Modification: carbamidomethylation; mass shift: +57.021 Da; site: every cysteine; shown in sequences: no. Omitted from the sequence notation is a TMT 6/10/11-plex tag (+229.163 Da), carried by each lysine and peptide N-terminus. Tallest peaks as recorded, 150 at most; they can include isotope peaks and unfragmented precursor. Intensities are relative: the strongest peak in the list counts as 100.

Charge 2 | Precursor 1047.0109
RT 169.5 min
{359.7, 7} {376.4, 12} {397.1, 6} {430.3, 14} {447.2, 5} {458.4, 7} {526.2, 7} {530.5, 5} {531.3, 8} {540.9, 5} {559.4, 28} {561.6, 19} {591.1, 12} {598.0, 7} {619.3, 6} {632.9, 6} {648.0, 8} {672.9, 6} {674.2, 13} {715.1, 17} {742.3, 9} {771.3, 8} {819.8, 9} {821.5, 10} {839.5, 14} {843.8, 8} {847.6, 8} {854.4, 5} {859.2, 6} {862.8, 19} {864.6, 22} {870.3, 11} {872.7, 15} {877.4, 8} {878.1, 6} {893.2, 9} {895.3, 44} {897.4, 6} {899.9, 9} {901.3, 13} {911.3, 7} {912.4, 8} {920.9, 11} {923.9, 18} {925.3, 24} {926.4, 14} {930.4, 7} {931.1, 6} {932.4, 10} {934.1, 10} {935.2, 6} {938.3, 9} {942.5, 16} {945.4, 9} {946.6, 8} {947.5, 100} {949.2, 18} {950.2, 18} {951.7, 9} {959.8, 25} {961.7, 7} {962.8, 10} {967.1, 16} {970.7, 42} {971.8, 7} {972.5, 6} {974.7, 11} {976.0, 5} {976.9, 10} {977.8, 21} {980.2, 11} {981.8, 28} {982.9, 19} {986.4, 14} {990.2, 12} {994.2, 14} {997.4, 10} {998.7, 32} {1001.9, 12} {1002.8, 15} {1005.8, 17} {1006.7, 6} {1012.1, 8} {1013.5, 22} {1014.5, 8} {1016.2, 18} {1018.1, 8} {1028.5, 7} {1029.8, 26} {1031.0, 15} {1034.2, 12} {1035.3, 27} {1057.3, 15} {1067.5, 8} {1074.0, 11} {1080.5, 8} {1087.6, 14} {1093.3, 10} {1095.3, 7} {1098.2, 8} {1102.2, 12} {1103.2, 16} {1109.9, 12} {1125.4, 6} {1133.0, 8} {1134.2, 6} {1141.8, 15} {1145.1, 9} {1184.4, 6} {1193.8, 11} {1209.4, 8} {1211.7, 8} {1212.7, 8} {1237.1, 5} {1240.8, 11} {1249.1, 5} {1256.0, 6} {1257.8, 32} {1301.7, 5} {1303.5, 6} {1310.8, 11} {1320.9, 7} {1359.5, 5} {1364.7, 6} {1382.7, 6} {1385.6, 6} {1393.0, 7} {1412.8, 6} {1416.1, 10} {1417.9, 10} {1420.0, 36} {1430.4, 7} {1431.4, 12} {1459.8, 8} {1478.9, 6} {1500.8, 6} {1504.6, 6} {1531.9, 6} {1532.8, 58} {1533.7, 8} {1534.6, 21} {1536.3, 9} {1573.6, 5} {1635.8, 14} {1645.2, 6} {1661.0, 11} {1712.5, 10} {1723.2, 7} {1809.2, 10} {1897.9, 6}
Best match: N(deam)LTPDEIQDYLQEGDI
Conf.: 85%
Explained intensity: 16% | Protein: Proteasome subunit alpha type (PAPYR_948, A0ABQ8UUW4) | Precursor neutral mass: 2092.007 Da | Order not fixed by the main ion series: N1-L2, P4-D5, D9-Y10, E13-I16
Matched peaks: 674.2 y6 | 1080.5 y9 +QDY | 1193.8 y10 +I | 1534.6 y13 +PDE | 1635.8 y14 +T | 458.4 b2 +N(deam)L | 559.4 b3 +T | 771.3 b5 +PD | 1013.5 b7 +EI | 1141.8 b8 +Q | 1420.0 b10 +DY | 1532.8 b11 +L | 1661.0 b12 +Q | 430.3 a2 | 531.3 a3 | 1014.5 b7 iso1 | 1533.7 b11 iso1

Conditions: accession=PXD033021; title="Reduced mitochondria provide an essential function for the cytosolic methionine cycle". The sample was sourced from Paratrimastix pyriformis. Recorded for this sample: material: cells; tmt channels: differential centrifugation subcellular fractions (LOPIT). Digest: trypsin. The fragmentation method was CID, and the measurements were made on Orbitrap Fusion. Fragments were measured at unit resolution, so match them within 0.5 m/z.